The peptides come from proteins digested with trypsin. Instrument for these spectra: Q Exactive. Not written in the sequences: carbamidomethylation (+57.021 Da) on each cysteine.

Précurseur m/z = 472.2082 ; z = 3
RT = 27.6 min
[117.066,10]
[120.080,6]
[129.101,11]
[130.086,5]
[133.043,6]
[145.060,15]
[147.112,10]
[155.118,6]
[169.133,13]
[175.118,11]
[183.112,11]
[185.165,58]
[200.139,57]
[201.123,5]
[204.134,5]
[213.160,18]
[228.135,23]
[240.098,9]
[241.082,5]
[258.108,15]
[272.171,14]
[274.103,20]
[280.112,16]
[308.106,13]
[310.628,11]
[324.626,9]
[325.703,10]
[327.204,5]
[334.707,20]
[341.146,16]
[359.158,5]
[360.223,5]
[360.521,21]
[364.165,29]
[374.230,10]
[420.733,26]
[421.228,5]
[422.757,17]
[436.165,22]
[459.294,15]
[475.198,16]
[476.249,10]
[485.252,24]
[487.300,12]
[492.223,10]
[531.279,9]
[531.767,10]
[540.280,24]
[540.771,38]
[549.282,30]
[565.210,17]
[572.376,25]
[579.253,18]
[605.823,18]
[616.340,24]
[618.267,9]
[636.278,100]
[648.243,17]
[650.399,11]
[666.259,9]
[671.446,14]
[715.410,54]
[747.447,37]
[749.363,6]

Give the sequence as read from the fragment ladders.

The precursor at m/z 472.2082 with charge 3+ has a neutral mass of 1413.603 Da.

y series, reading in from the C-terminus, initial value water plus a proton (19.018):
y1 147.112: +128.094 = K
y2 204.134: +57.022 = G
y3 364.165: +160.031 = C(+57.02)
y4 492.223: +128.058 = Q
y5 579.253: +87.030 = S
y6 636.278: +57.025 = G
y7 749.363: +113.085 = L/I
Final y -> MH+: 665.25 = residues not identified by this step

b series (read from the N-terminus; start 1.007, a proton):
b2 308.106: +307.099 = a gap that fits C(+57.02) + F (order open)
b3 436.165: +128.059 = Q
b4 565.210: +129.045 = E
b5 666.259: +101.049 = T

Together the steps give [307.099]QETLGSQCGK, with each open stretch written as its mass. Mass does not tell L from I, so L stands for either.

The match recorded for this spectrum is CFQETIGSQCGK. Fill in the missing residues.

C[Carbamidomethyl]F accounts for the 307.099 gap (calc. 307.099).
Peptide mass: 1413.602 Da (calculated).

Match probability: 99%
Assignments:
636.278: y6
364.165: y3
436.165: b3
579.253: y5
648.243: b5-H2O
565.210: b4
475.198: y4-NH3
280.112: a2
341.146: int(QET-H2O)
308.106: b2
129.101: y1-H2O
492.223: y4
147.112: y1
618.267: y6-H2O
666.259: b5
133.043: a1
749.363: y7
120.080: imm. F
359.158: int(QET)
204.134: y2
130.086: y1-NH3